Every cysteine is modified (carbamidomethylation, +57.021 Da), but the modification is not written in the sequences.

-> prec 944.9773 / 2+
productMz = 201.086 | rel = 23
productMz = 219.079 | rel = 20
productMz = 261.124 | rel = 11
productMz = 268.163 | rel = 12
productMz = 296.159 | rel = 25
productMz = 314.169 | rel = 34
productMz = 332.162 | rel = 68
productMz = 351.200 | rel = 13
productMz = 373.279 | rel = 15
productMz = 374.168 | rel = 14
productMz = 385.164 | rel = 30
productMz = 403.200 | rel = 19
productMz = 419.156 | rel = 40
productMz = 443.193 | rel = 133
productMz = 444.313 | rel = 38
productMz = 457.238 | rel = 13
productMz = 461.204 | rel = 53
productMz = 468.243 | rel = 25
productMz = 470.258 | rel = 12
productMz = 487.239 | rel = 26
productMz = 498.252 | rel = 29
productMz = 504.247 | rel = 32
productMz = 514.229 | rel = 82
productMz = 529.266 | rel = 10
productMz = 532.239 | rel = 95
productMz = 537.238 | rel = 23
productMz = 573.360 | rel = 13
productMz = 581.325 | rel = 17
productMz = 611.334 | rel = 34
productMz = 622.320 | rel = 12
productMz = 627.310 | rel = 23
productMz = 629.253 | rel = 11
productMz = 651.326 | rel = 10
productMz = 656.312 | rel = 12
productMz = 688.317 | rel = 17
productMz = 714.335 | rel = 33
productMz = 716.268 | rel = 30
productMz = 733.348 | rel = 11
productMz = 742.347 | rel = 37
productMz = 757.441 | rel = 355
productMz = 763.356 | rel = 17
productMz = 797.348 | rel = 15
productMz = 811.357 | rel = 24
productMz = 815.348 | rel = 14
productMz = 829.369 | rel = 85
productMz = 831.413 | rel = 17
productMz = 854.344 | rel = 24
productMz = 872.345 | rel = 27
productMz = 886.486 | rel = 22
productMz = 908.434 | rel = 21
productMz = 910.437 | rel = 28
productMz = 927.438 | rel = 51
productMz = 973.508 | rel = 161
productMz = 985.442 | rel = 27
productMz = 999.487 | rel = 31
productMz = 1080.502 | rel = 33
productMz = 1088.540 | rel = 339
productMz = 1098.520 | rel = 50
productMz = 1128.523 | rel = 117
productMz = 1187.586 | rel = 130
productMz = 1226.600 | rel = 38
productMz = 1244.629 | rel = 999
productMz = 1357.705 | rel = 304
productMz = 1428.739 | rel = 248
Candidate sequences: {"EAIM[Oxidation]AIGVDSEPSEALLK": 0.99}
Calculated mass: 1887.9499 Da; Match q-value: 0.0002; From protein: phosphoglycerate dehydrogenase (A6XGS4); Protein positions: 156-173; Observed mass: 1887.940 Da; Order taken from the database: E1-A2, G7-V8, P12-S13, L16-K18
Peak identities:
y3: 373.28
y4: 444.31
y5: 573.36
y7: 757.44
y8: 886.49
y9: 973.51
y10: 1088.54
y12: 1244.63
y13: 1357.71
y14: 1428.74
b2: 201.09
b3: 314.17
b4: 461.20
b5: 532.24
b3-H2O: 296.16
b4-H2O: 443.19
b5-CH4SO: 468.24
b5-H2O: 514.23
b6-CH4SO: 581.33
b6-H2O: 627.31
a5: 504.25
int. M[Oxidation]A: 219.08
int. IM[Oxidation]: 261.12
int. AIM[Oxidation]: 332.16
int. AIM[Oxidation]A: 403.20
int. PSEAL: 498.25
int. PSEALL: 611.33

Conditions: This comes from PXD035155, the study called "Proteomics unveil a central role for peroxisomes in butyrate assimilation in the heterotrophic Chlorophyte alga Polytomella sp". Taxon: Polytomella sp. SAG 198.80. Sample details: strain: SAG 198.80; material: cells; medium: HAP medium with acetate (1 gC/L); time: exponential growth phase. The protease used was trypsin. Measured on Q Exactive HF.